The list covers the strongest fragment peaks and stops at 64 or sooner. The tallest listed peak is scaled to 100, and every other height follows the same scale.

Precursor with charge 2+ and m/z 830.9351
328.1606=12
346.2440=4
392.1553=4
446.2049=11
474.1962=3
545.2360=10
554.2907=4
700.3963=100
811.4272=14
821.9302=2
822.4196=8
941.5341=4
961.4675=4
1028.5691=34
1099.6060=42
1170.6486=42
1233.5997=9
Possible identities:
#1 VGGNYAASLQPGAEAKK, strong
PTMs: none
Elemental formula: C72H117N21O24
Precursor mass error: -1.4 ppm
Matched intensity: 94%
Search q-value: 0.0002
Source protein: Branched-chain-amino-acid aminotransferase (ilvE, Q88H54)
Residues: 184-200
Peak annotations:
328.16 b4+
346.24 y3+
392.16 internal GGNY
474.20 b5-NH3+
545.24 b6-NH3+
554.29 internal PGAEAK
700.40 y7+
811.43 y8-NH3+
821.93 parent-H2O++
822.42 parent-NH3++
941.53 y9+
961.47 b10+
1028.57 y10+
1099.61 y11+
1170.65 y12+

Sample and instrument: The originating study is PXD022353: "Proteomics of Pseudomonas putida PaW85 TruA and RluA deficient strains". The sample was prepared from Pseudomonas putida KT2440. Experimental condition: strain: PaW85 (KT2440 isogenic); material: whole cells; genotype: wild type; medium: M9 glucose + casamino acids; time: mid-log phase. The protease used was trypsin. Acquisition instrument: LTQ Orbitrap XL.